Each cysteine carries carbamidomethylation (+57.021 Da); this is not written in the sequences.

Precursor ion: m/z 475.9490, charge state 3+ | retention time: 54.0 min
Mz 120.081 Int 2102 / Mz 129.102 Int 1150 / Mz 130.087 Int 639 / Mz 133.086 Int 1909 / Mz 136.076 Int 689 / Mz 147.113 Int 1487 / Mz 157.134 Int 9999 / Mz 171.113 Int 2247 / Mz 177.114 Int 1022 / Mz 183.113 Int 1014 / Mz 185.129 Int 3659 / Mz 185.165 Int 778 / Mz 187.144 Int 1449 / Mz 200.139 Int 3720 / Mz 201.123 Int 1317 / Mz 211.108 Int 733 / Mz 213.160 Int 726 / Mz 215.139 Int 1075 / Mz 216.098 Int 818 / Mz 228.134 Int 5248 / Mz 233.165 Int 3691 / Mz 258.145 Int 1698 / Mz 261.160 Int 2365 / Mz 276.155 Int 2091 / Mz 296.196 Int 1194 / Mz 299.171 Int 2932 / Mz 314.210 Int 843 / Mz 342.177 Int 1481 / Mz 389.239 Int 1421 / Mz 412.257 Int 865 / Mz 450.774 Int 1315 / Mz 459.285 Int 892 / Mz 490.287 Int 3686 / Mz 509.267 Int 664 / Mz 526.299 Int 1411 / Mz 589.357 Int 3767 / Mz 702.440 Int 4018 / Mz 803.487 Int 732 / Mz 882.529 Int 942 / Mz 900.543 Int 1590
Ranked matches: {"ALNLNPTLVTIEK": "99%"}
Formula: C64H112N16O20; Mass error: +0.9 ppm; Bond coverage: 11 of 12; Protein match: Myosin light chain alkali (PSYICH_LOCUS12988, A0A9P0GK47); Location: 38-50; Species: Psylliodes chrysocephalus; Order taken from the database: A1-L2
Peak assignments: y1 (147.11) | y2 (276.16) | y3 (389.24) | y4 (490.29) | y5 (589.36) | y6 (702.44) | y7 (803.49) | y8 (900.54) | y8++ (450.77) | b2 (185.13) | b3 (299.17) | b4 (412.26) | b5 (526.30) | y1-H2O (129.10) | y1-NH3 (130.09) | y2-H2O (258.15) | y8-H2O (882.53) | b5-NH3 (509.27) | a2 (157.13) | VT-H2O internal (183.11) | LV-CO internal (185.17) | TL-CO internal (187.14) | LN-CO internal (200.14) | VT internal (201.12) | LV internal (213.16) | TL internal (215.14) | LN internal (228.13) | TLV-H2O internal (296.20) | TLV internal (314.21) | NLN internal (342.18)

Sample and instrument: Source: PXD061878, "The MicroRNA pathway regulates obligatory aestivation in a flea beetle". Species sampled: Psylliodes chrysocephalus. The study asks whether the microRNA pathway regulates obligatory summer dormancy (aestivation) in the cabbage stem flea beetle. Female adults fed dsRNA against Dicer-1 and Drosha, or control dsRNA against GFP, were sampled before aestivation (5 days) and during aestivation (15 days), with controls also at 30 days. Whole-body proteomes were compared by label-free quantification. Conditions of this sample: material: whole body, adult females (pool of 4). Enzymatic digestion was performed using trypsin. Instrument used: Q Exactive. Fragmentation used: HCD.